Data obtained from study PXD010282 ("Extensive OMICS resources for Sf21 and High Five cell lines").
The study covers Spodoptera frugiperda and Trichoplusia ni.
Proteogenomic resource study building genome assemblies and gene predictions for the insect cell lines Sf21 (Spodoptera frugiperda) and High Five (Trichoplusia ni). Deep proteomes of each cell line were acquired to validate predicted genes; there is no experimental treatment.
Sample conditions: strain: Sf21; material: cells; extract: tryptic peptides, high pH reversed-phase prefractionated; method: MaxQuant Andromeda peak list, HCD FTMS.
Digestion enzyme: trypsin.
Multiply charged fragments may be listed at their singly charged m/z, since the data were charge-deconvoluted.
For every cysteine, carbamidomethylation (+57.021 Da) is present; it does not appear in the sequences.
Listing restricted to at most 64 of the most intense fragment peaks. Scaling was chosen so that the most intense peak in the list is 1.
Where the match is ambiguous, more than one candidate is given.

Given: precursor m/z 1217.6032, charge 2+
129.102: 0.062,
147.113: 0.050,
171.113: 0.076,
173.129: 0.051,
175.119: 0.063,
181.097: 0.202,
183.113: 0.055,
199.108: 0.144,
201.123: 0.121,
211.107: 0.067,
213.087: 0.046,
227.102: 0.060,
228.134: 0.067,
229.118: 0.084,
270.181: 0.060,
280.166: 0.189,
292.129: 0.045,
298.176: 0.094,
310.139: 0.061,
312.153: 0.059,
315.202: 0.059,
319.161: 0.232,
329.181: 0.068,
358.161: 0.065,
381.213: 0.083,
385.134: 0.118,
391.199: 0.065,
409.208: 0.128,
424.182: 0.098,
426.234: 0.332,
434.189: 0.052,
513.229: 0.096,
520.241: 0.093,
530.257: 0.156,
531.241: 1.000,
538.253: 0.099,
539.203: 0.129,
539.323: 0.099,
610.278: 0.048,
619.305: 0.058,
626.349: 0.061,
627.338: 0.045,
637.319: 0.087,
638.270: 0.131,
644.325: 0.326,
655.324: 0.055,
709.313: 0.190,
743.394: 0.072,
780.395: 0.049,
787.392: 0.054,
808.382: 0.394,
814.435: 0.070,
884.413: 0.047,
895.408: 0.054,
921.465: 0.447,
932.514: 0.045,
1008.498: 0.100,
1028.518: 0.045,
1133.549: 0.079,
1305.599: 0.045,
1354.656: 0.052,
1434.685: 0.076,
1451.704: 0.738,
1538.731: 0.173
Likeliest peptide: EVEPTVQLSPPNDDVAVIPN(deam)GDK 99%
Monoisotopic mass: 2433.1911 Da | Intensity explained: 66% | Bonds covered: 14 of 22 | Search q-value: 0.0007 | Protein: Nuclear valosin-containing protein-like (LOC118267430, A0A2H1WAY0) | Location: 445-467 | Measured neutral mass: 2433.192 Da | Residues whose order the peaks leave open: E1-V2, P4-V6, Q7-L8, P11-D13, D14-V15, G21-D22
Annotation:
129.102: 0.062 [y1-18],
147.113: 0.050 [y1],
171.113: 0.076 [int VA],
173.129: 0.051 [unassigned],
175.119: 0.063 [unassigned],
181.097: 0.202 [int PT-18],
183.113: 0.055 [unassigned],
199.108: 0.144 [int PT],
201.123: 0.121 [a2],
211.107: 0.067 [b2-18],
213.087: 0.046 [int PN(deam)],
227.102: 0.060 [int EP],
228.134: 0.067 [int VQ],
229.118: 0.084 [b2],
270.181: 0.060 [int VAV],
280.166: 0.189 [int PTV-18],
292.129: 0.045 [unassigned],
298.176: 0.094 [int PTV],
310.139: 0.061 [unassigned],
312.153: 0.059 [unassigned],
315.202: 0.059 [unassigned],
319.161: 0.232 [y3],
329.181: 0.068 [int TVQ],
358.161: 0.065 [b3],
381.213: 0.083 [unassigned],
385.134: 0.118 [int PN(deam)GD],
391.199: 0.065 [unassigned],
409.208: 0.128 [unassigned],
424.182: 0.098 [int PPND],
426.234: 0.332 [int PTVQ],
434.189: 0.052 [y4],
513.229: 0.096 [y5-18],
520.241: 0.093 [unassigned],
530.257: 0.156 [unassigned],
531.241: 1.000 [y5],
538.253: 0.099 [b5-18],
539.203: 0.129 [unassigned],
539.323: 0.099 [int PTVQL],
610.278: 0.048 [unassigned],
619.305: 0.058 [unassigned],
626.349: 0.061 [int PTVQLS],
627.338: 0.045 [a6],
637.319: 0.087 [b6-18],
638.270: 0.131 [unassigned],
644.325: 0.326 [y6],
655.324: 0.055 [b6],
709.313: 0.190 [unassigned],
743.394: 0.072 [y7],
780.395: 0.049 [unassigned],
787.392: 0.054 [unassigned],
808.382: 0.394 [unassigned],
814.435: 0.070 [y8],
884.413: 0.047 [unassigned],
895.408: 0.054 [unassigned],
921.465: 0.447 [unassigned],
932.514: 0.045 [unassigned],
1008.498: 0.100 [unassigned],
1028.518: 0.045 [y10],
1133.549: 0.079 [unassigned],
1305.599: 0.045 [unassigned],
1354.656: 0.052 [y13],
1434.685: 0.076 [y14-17],
1451.704: 0.738 [y14],
1538.731: 0.173 [y15]